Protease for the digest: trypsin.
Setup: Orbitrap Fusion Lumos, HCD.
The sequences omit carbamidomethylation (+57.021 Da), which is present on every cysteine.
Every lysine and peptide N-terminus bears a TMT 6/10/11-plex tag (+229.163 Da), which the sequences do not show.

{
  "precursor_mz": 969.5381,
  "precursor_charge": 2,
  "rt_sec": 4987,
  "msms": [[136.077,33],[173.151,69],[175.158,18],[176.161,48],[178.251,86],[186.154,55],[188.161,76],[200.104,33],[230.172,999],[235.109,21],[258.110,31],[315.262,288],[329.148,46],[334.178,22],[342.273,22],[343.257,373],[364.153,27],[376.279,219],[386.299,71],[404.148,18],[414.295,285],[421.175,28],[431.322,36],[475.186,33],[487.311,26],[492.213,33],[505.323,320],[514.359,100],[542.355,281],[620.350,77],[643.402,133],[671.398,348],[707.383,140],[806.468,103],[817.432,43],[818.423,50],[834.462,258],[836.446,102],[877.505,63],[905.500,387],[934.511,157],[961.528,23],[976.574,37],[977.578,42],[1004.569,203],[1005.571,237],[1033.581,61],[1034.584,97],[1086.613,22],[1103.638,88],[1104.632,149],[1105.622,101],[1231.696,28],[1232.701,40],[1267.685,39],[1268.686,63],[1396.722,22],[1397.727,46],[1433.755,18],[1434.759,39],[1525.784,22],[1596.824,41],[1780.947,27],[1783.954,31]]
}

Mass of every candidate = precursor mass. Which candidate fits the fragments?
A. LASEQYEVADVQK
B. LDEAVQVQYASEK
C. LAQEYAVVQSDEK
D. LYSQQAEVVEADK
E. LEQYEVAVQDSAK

(C)

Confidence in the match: high
Ions assigned: 136.077: immonium Y | 200.104: AQ internal | 230.172: whole tag | 235.109: YA internal | 258.110: QE internal | 315.262: a1 | 329.148: AQE internal | 334.178: YAV internal | 343.257: b1 | 364.153: EYA internal | 376.279: y1 | 386.299: a2 | 414.295: b2 | 421.175: QEY internal | 487.311: y2-H2O | 492.213: AQEY internal | 505.323: y2 | 514.359: a3 | 542.355: b3 | 620.350: y3 | 643.402: a4 | 671.398: b4 | 707.383: y4 | 806.468: a5 | 817.432: b5-NH3 | 818.423: y5-NH3 | 834.462: b5 | 877.505: a6 | 905.500: b6 | 934.511: y6 | 976.574: a7 | 977.578: a7 13C | 1004.569: b7 | 1005.571: b7 13C | 1033.581: y7 | 1086.613: b8-NH3 | 1103.638: b8 | 1231.696: b9 | 1232.701: b9 13C | 1267.685: y9 | 1396.722: y10 | 1433.755: b11